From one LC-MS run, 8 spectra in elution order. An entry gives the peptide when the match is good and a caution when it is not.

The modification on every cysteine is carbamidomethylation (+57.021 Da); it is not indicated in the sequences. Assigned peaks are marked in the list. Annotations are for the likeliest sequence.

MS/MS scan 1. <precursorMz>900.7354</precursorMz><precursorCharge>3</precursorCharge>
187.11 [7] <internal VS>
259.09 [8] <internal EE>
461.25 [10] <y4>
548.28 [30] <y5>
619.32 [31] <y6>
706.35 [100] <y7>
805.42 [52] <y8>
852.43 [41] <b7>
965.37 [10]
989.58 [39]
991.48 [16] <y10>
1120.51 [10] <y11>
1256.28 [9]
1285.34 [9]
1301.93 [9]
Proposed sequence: LLMEHLDPDEEEEEGEVSASTNAR
Probability: 90%
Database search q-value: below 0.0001
Observed mass: 2699.184 Da

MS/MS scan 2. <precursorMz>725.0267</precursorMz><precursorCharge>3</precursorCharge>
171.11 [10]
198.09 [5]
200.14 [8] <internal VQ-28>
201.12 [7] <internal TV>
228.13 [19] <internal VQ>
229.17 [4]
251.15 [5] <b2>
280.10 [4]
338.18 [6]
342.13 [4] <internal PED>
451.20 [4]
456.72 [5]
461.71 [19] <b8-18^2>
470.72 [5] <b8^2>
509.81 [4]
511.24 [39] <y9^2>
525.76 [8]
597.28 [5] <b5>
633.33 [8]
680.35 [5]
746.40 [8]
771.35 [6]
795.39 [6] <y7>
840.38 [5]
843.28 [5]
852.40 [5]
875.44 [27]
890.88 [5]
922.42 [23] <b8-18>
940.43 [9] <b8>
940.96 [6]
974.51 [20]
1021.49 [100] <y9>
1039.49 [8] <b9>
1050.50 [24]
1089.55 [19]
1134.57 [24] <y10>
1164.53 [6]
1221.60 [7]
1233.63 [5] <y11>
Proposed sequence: IHCSVQNTVIPEDFSIADK
Probability: 90%
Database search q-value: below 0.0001
Observed mass: 2172.058 Da

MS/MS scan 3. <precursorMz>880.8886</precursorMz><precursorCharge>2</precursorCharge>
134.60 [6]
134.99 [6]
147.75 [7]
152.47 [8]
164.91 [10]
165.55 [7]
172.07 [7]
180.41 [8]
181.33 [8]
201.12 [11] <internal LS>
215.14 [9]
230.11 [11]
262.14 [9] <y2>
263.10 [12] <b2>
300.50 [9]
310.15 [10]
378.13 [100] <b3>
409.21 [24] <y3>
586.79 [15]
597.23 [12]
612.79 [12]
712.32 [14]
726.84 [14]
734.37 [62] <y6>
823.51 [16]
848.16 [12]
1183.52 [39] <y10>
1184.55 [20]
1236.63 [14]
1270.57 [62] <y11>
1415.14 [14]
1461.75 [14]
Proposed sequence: FDDLSGDYNPEVFDK
Probability: 99%
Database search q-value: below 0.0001
Observed mass: 1759.763 Da

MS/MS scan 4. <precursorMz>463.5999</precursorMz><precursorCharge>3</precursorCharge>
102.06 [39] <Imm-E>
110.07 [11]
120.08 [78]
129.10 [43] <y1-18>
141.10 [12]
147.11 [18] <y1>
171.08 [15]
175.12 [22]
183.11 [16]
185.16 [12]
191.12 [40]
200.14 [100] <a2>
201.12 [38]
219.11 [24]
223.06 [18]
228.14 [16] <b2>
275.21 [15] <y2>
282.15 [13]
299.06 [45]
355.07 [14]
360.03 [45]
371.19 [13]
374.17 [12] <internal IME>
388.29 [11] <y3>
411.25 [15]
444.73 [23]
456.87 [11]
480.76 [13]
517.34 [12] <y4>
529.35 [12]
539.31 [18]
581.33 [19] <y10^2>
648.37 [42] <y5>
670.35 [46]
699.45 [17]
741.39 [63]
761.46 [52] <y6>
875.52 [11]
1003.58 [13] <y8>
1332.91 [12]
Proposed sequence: NIASEIIMEIKK
Probability: 99%
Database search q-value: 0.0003
Observed mass: 1387.778 Da

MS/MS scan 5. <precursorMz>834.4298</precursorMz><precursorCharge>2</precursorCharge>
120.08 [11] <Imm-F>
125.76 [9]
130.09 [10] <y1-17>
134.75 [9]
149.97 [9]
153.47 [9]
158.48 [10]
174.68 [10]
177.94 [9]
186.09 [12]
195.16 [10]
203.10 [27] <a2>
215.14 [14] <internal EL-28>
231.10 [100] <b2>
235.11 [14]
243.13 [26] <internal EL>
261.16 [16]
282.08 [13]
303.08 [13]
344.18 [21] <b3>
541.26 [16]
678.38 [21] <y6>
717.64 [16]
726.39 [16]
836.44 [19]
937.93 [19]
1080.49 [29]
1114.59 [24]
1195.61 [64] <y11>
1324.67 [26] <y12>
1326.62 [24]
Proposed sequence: TELESTSEIIGFDVK
Probability: 90%
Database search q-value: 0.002
Observed mass: 1666.845 Da

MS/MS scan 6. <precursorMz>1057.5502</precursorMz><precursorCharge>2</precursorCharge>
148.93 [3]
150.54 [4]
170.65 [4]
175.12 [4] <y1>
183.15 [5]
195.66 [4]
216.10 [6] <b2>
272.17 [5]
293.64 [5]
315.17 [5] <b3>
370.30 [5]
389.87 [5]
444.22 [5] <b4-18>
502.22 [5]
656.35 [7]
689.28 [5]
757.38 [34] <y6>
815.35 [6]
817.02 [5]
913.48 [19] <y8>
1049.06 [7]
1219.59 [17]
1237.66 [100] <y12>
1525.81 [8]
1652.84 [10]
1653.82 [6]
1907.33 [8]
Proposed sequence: QSVFGASSLPAGVGVPEQLDR
Probability: 90%
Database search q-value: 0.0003
Observed mass: 2113.086 Da

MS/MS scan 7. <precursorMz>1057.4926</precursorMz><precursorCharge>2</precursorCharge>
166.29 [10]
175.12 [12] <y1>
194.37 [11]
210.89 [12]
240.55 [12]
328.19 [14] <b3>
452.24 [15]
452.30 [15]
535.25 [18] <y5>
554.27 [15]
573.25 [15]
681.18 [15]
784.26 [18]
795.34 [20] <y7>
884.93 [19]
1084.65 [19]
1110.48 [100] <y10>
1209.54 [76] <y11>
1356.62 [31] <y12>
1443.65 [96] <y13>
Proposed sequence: LDVNTQSFVSDIEMSSGER
Probability: 90%
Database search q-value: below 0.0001
Observed mass: 2112.971 Da

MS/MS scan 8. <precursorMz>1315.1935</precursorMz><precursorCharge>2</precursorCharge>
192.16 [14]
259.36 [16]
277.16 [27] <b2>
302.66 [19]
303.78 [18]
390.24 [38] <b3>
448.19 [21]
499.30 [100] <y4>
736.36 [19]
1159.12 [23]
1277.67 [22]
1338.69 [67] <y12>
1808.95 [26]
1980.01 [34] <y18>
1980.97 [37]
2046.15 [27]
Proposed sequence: LYILFPLDCGVPDNLSVVDPNIR
Probability: 60%
Observed mass: 2628.372 Da

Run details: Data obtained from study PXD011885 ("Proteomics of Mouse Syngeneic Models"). The sample originates from Mus musculus. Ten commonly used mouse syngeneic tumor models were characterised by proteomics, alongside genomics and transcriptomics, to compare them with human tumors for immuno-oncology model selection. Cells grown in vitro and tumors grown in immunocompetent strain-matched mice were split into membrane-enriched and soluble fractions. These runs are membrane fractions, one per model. Sample details: strain: EMT6; tumor type: breast cancer; extract: membrane-enriched fraction. The proteins were cleaved with trypsin. Setup: Q Exactive, HCD.